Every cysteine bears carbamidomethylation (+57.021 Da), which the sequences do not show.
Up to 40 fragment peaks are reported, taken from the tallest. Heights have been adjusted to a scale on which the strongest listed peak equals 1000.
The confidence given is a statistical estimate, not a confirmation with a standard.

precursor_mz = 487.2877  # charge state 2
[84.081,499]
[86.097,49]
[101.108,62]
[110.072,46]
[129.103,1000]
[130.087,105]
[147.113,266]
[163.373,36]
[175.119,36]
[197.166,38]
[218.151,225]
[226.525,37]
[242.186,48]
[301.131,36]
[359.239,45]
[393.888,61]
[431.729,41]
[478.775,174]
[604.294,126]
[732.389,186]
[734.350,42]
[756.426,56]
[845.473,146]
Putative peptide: KLKEQEAK
Chance of being right: 99%
PTMs: none
Intensity explained: 88%
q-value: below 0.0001
Neutral mass: 972.561 Da
Marked peaks: 84.081 imm. K-NH3; 86.097 imm. L/I; 101.108 a1; 129.103 y1-H2O; 130.087 y1-NH3; 147.113 y1; 218.151 y2; 242.186 b2; 478.775 precursor-NH3++; 604.294 y5; 732.389 y6; 756.426 b6; 845.473 y7

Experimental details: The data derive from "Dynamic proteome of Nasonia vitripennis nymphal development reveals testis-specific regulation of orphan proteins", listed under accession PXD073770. The biological material was derived from Nasonia vitripennis. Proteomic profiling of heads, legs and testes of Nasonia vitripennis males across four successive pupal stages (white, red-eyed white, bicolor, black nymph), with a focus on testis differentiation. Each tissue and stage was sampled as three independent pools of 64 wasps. Enzymatic digestion was performed using trypsin. The spectra were recorded on Q Exactive HF.